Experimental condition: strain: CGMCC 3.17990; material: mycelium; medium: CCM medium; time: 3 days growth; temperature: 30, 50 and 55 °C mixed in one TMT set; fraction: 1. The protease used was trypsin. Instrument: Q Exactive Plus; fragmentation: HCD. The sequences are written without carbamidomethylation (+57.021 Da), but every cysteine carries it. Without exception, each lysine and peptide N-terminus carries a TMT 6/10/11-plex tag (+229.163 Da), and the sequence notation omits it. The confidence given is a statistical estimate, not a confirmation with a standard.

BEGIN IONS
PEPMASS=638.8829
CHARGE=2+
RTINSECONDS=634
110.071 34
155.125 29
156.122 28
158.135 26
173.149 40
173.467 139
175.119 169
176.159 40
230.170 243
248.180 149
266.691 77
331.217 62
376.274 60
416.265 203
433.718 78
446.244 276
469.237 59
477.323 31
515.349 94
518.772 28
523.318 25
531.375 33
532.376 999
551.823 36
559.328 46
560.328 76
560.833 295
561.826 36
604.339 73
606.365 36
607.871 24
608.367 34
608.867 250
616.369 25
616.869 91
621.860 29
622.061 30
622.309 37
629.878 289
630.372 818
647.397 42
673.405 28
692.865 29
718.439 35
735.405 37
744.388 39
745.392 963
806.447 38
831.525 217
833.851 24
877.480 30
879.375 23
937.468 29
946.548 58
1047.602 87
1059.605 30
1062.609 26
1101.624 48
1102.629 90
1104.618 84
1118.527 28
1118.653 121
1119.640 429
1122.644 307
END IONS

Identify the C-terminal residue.
R, arginine.

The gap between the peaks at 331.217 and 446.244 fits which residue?
They sit 115.027 apart, and that matches aspartate (D) (residue mass 115.027).

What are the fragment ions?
{"y1": 175.12, "y2": 532.38, "y3": 647.40, "y4": 718.44, "y5": 831.53, "y5^2": 416.27, "y6": 946.55, "b1": 331.22, "b2": 446.24, "b3": 559.33, "b5": 745.39, "b6^2": 551.82, "y2-NH3": 515.35, "p-H2O^2": 629.88, "cleaved tag": 230.17}

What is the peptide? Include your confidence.
* TDLADKR, 99%

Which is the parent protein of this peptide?
Putative GTP-binding protein (CTHT_0039390, G0S496, Chaetomium thermophilum), residues 134 to 140.

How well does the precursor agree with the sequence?
Expected m/z 638.8849; deviation -3.1 ppm.

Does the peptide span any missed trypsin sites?
Yes: after K6 (1 in all).